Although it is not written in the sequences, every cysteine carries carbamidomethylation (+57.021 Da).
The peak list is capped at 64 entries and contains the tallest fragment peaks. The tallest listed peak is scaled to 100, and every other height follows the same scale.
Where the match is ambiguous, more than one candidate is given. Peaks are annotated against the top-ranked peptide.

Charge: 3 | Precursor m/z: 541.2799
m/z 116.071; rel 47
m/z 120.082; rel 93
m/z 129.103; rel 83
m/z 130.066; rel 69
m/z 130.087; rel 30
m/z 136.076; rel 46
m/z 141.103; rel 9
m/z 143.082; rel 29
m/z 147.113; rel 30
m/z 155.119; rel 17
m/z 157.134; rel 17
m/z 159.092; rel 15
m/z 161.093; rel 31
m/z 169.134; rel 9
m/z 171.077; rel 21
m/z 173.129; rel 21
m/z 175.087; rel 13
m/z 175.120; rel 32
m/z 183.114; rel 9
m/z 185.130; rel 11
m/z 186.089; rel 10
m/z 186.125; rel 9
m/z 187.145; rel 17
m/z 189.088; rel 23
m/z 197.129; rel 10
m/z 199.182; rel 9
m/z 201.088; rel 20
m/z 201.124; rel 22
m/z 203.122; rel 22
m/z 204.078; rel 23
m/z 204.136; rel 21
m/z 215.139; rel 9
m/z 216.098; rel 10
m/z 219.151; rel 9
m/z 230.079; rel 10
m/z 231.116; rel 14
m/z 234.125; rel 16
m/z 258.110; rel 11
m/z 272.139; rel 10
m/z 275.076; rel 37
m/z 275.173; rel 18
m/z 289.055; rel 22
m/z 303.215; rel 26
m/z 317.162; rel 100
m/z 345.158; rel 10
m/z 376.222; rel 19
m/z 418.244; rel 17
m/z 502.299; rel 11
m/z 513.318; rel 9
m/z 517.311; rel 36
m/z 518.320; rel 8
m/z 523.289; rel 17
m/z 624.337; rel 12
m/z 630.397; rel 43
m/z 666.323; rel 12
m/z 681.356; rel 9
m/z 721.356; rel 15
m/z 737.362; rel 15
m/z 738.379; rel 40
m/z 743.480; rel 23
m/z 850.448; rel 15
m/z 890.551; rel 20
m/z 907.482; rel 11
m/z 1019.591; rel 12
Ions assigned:
mz,ion
147.113,y_1
303.215,y_2
418.244,y_3
517.311,y_4
630.397,y_5
743.480,y_6
890.551,y_7
1019.591,y_8
189.088,b_2
129.103,y_1-H2O
130.087,y_1-NH3
171.077,b_2-H2O
161.093,a_2
120.082,imm F
Sequence: STDNGQEFLLVDRK
Probability: 0.99
Modifications: none
Error: +4.4 ppm
Share of listed intensity explained: 33%
Backbone bonds with an ion: 9 of 13
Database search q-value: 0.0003
Protein match: Conserved hypothetical iron sulfur / metal binding protein part of the CODH/ACS complex (KsCSTR_09710, Q1PYX4)
Protein's organism: Kuenenia stuttgartiensis
Precursor neutral mass: 1620.818 Da
Residues whose order the peaks leave open: S1-T2, D3-Q6

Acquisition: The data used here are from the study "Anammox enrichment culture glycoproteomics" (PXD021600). Species in the dataset: Candidatus Kuenenia stuttgartensis and Candidatus Brocadia sapporoensis. The sample: material: enrichment culture biomass. The digestion used trypsin. Acquisition: HCD on Q Exactive.